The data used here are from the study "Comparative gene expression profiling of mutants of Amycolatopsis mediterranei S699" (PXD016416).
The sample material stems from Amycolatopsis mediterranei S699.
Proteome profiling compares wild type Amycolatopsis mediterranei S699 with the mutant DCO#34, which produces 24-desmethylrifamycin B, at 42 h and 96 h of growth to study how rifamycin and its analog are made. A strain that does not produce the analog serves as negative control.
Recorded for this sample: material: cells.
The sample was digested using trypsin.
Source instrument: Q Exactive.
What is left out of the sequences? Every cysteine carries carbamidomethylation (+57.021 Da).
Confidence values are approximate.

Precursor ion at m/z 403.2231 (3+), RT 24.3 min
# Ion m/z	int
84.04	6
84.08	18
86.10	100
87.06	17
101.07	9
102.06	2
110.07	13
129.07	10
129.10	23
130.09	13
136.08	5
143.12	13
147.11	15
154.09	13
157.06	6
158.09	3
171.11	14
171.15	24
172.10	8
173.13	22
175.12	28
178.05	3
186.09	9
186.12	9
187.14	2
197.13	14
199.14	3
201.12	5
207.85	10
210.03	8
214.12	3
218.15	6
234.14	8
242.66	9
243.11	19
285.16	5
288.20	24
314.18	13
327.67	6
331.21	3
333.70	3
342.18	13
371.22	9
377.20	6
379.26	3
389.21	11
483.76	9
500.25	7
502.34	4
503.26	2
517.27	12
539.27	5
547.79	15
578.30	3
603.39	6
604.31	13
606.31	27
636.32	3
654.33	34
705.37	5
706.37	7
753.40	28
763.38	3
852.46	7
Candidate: LGANVVHQGNAK
How sure: very strong
Other candidates: -
Calculated monoisotopic mass: 1206.6469 Da
Precursor error: +0.5 ppm
Bond coverage: 10 of 11
Protein: Ribonuclease J (rnj, A0A9R0UBD9)
Labelled peaks: 147.11 y1; 218.15 y2; 389.21 y4; 517.27 y5; 654.33 y6; 327.67 y6++; 753.40 y7; 377.20 y7++; 852.46 y8; 483.76 y9++; 547.79 y11++; 171.11 b2; 129.10 y1-H2O; 130.09 y1-NH3; 201.12 y2-NH3; 314.18 y3-H2O; 500.25 y5-NH3; 539.27 y11-NH3++; 143.12 a2; 129.07 int. GA; 158.09 int. AN-CO; 171.15 int. VV-CO; 186.09 int. AN; 186.12 int. NV-CO; 199.14 int. VV; 214.12 int. NV; 243.11 int. GAN; 285.16 int. ANV; 342.18 int. GANV; 84.04 imm Q-NH3; 84.08 imm K-NH3; 86.10 imm L/I; 87.06 imm N; 101.07 imm Q; 110.07 imm H